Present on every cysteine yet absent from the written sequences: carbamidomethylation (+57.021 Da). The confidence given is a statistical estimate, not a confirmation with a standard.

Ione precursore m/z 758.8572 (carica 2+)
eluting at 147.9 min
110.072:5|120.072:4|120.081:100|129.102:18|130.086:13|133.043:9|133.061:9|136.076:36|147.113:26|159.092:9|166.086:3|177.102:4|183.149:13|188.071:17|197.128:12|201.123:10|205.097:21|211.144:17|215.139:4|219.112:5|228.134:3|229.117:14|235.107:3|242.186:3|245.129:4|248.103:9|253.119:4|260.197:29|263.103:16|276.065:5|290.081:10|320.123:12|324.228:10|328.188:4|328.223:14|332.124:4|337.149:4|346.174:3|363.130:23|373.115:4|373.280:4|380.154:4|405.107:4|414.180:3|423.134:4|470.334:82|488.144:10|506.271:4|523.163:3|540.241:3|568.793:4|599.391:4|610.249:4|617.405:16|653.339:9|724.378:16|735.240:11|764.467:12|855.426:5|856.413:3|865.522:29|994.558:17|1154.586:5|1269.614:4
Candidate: [+43.0058]-GFDCETFFPILK
Confidence: 85%
Alternatives: other - 15%
Calculated monoisotopic mass: 1515.7068 Da
Error: -4.6 ppm
Bond coverage: 10 of 11
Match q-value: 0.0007
Organism: Nematostella vectensis
Observed mass: 1515.700 Da
Matched peaks:
110.072:5 (none)|120.072:4 (none)|120.081:100 (imm(F))|129.102:18 (y1-H2O)|130.086:13 (y1-NH3)|133.043:9 (imm(C(cam)))|133.061:9 (none)|136.076:36 (none)|147.113:26 (y1)|159.092:9 (none)|166.086:3 (none)|177.102:4 (none)|183.149:13 (internal PI-CO)|188.071:17 (none)|197.128:12 (none)|201.123:10 (none)|205.097:21 (none)|211.144:17 (internal PI)|215.139:4 (none)|219.112:5 (none)|228.134:3 (none)|229.117:14 (none)|235.107:3 (internal FD-CO)|242.186:3 (y2-H2O)|245.129:4 (internal FP)|248.103:9 (b2)|253.119:4 (none)|260.197:29 (y2)|263.103:16 (internal FD)|276.065:5 (internal DC)|290.081:10 (internal CE)|320.123:12 (none)|324.228:10 (internal PIL)|328.188:4 (none)|328.223:14 (none)|332.124:4 (none)|337.149:4 (none)|346.174:3 (none)|363.130:23 (b3)|373.115:4 (none)|373.280:4 (y3)|380.154:4 (none)|405.107:4 (internal DCE)|414.180:3 (none)|423.134:4 (internal FDC)|470.334:82 (y4)|488.144:10 (none)|506.271:4 (none)|523.163:3 (b4)|540.241:3 (none)|568.793:4 (y9-H2O^2)|599.391:4 (none)|610.249:4 (none)|617.405:16 (y5)|653.339:9 (none)|724.378:16 (none)|735.240:11 (b6-H2O)|764.467:12 (y6)|855.426:5 (none)|856.413:3 (none)|865.522:29 (y7)|994.558:17 (y8)|1154.586:5 (y9)|1269.614:4 (y10)

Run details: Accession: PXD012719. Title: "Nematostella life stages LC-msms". Organism: Nematostella vectensis. The protease used was trypsin. Mass spectrometer Q Exactive, fragmentation HCD.